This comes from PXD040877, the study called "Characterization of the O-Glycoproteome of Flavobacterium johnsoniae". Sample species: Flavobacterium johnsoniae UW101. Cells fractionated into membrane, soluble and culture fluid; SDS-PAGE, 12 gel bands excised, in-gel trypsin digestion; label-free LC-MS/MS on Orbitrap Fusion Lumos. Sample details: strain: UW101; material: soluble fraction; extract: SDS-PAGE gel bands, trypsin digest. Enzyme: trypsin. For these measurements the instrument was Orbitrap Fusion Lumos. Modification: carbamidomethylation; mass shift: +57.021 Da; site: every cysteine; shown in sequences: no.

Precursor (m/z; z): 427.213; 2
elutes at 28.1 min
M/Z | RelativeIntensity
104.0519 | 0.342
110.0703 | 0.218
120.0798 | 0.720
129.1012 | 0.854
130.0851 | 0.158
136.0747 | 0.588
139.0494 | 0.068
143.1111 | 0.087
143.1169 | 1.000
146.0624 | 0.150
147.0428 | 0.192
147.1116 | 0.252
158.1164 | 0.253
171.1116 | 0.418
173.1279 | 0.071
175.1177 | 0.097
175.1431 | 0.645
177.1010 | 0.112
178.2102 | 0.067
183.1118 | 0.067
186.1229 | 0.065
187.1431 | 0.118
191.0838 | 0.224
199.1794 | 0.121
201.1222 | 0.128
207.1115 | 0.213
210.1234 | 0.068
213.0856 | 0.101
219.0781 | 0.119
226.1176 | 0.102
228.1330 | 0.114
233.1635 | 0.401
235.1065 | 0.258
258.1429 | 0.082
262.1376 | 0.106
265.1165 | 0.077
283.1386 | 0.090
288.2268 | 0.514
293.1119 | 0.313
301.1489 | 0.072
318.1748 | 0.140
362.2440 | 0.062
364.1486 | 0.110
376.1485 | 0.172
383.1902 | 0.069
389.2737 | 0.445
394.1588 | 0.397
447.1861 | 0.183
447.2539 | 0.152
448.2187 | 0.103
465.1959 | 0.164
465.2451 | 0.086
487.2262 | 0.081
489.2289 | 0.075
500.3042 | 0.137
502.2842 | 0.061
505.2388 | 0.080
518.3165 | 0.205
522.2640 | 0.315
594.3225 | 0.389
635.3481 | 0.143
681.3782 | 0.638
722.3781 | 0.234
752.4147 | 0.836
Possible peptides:
* MSIGFGNK - 0.99
Modified residues: none; Molecular formula: C37H60N10O11S; Monoisotopic mass: 852.4164 Da; Matched intensity: 26%; Bond coverage: 6 of 7; Source protein: SatD family (SatD) (Fjoh_2212, A5FHT4); Taxon: Flavobacterium johnsoniae; Neutral mass: 852.411 Da
Ions assigned:
  104.0519 immonium M
  120.0798 immonium F
  129.1012 y1-H2O
  130.0851 y1-NH3
  147.1116 y1
  191.0838 a2
  219.0781 b2
  258.1429 SIG internal
  301.1489 y3-NH3
  318.1748 y3
  448.2187 y4-NH3
  465.2451 y4
  505.2388 y5-NH3
  522.2640 y5
  635.3481 y6
  722.3781 y7